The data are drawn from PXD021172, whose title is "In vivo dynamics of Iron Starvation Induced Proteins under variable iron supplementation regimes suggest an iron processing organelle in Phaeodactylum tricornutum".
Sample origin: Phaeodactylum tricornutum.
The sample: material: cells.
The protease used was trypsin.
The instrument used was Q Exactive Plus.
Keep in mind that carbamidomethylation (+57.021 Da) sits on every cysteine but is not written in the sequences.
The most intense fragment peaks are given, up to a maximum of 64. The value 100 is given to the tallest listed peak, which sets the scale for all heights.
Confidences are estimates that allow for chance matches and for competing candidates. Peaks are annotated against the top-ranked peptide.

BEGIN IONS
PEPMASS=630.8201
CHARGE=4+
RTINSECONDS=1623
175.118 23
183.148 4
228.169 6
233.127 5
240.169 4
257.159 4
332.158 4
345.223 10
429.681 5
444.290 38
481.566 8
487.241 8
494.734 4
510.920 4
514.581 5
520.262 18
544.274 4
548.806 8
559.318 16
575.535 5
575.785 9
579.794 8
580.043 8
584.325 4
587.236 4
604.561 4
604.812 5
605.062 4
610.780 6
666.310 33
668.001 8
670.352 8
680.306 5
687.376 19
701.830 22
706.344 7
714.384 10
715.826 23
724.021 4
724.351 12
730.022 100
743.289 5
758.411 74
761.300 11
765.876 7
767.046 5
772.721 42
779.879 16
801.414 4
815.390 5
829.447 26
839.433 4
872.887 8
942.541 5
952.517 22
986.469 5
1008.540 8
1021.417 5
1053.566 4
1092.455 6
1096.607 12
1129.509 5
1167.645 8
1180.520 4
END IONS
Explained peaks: none made
Candidate: unknown
Observed mass: 2519.251 Da